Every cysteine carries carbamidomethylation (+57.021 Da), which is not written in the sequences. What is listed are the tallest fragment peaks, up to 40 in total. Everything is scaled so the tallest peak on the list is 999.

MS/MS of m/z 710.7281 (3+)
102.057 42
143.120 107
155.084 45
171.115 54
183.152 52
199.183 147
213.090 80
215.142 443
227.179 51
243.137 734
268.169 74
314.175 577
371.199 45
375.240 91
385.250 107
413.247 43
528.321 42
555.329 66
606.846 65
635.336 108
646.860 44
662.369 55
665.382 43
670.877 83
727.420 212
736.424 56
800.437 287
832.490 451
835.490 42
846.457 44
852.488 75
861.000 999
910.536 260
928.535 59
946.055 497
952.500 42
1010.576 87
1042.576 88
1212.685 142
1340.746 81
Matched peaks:
528.321  y(5)
665.382  y(6)
736.424  y(7)
835.490  y(8)
646.860  y(13)(2+)
846.457  y(16)(2+)
952.500  y(18)(2+)
635.336  y(18)(3+)
227.179  b(2)
199.183  a(2)
102.057  E immonium
Interpretation: LLPDWNVESAGIVAHGINPK
Est. probability: 90%
Close rivals: none
Modifications: none
Theoretical neutral mass: 2129.1269 Da
Precursor error: +16.7 ppm
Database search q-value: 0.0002
Taxon: Brochothrix thermosphacta
Measured neutral mass: 2129.162 Da
Residues whose order the peaks leave open: P3-D4, W5-V7, E8-I12, G16-K20

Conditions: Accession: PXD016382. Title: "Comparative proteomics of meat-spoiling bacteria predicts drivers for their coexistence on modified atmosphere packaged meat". Sample details: material: bacterial cells; medium: meat simulation medium; time: exponential growth phase. The sample was digested using trypsin. Which instrument and fragmentation? Q Exactive HF-X and HCD.